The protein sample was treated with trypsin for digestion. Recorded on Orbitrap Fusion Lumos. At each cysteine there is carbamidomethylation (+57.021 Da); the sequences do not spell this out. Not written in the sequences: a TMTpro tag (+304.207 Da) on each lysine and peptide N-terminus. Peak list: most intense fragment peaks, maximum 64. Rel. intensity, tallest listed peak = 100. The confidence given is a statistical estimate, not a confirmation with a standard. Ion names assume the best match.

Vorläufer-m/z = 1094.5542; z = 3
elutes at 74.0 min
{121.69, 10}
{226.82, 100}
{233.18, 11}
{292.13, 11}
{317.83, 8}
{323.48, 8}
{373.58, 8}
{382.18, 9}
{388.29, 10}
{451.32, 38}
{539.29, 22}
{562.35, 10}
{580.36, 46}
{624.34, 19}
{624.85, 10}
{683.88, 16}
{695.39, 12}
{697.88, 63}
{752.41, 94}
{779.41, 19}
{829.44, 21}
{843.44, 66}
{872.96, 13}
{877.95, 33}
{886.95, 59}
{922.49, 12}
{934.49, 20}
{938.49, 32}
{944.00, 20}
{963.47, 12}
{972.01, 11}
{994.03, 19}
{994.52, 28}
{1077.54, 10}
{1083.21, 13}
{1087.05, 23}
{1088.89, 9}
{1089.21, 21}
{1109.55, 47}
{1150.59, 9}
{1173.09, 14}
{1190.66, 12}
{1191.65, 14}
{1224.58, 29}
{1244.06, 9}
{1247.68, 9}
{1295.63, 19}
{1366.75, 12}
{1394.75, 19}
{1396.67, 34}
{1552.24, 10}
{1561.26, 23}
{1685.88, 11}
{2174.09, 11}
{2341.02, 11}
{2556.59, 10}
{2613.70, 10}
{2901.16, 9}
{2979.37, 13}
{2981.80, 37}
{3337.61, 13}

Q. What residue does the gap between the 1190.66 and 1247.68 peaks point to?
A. The observed gap, 57.02, agrees with the residue mass of glycine (G), 57.02.

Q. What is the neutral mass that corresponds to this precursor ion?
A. Mass (neutral) 3280.641 Da, computed as (m/z − 1.00728) × 3.

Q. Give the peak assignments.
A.
y1+	451.32
y2+	580.36
y3+	695.39
y4+	752.41
y5+	938.49
y7+	1109.55
y8+	1224.58
y9+	1295.63
y10+	1396.67
b6++	539.29
b7+	1190.66
b8+	1247.68
b8++	624.34
b9+	1394.75
b9++	697.88
b10++	779.41
b11+	1685.88
b11++	843.44
b12++	886.95
b14++	994.03
b16++	1087.05
y2-H2O+	562.35
b12-H2O++	877.95
b13-H2O++	934.49
a9+	1366.75
precursor-NH3+++	1088.89
internal-YQ	292.13
b14++ iso1	994.52
precursor-NH3+++ iso1	1089.21
b7+ iso1	1191.65

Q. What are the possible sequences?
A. YRPNNQIGFYQSITADGNWGDEK [0.99]

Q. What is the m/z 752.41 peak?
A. What appears at m/z 752.41 is y4+, namely the last 4 residues (GDEK), charge 1+.

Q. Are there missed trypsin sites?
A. No, none.

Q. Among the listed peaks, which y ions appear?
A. y1, y2, y3, y4, y5, y7, y8, y9 and y10.

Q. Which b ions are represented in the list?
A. b6, b7, b8, b9, b10, b11, b12, b14 and b16.